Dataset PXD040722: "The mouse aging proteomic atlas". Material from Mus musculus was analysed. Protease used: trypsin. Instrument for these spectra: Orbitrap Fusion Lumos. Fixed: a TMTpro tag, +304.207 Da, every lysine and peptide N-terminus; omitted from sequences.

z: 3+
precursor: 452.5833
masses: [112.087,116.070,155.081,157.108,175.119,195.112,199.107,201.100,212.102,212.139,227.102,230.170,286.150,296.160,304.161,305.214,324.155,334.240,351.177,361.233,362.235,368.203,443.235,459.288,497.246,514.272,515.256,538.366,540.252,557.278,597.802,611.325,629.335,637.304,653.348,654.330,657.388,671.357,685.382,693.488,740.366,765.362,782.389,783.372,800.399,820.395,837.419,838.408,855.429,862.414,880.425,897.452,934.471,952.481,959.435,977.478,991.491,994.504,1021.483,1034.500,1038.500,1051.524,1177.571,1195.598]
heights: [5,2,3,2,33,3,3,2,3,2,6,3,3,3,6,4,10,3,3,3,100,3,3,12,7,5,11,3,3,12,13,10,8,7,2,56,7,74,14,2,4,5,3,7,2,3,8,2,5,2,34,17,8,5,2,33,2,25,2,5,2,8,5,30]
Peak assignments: 175.119 (y1 +R); 304.161 (y2 +E); 671.357 (y5 +PNR); 800.399 (y6 +E); 897.452 (y7 +P); 994.504 (y8 +P); 362.235 (b1 +G); 459.288 (b2 +P); 685.382 (b4 +PE); 157.108 (y1-H2O); 286.150 (y2-H2O); 443.235 (y3-NH3); 557.278 (y4-NH3); 653.348 (y5-H2O); 654.330 (y5-NH3); 782.389 (y6-H2O); 783.372 (y6-NH3); 880.425 (y7-NH3); 977.478 (y8-NH3); 334.240 (a1); 657.388 (a4); 195.112 (int. PP); 199.107 (int. PE-CO); 212.102 (int. PN); 227.102 (int. PE); 324.155 (int. PPE); 368.203 (int. PNR); 497.246 (int. EPNR); 112.087 (R-NH3 immonium); 305.214 (tag ion)
Interpretation: GPPEPNRER [99%]
Modified residues: only the fixed ones; Chemical formula: C51[13C]7H95N17[15N]2O18; Share of listed intensity explained: 73%; Bonds covered: 6 of 8; Protein match: Solute carrier family 35 (UDP-N-acetylglucosamine (UDP-GlcNAc) transporter), member 3 (Slc35a3, E9Q3V2); Precursor neutral mass: 1354.728 Da; Order not shown by the fragments: P5-R7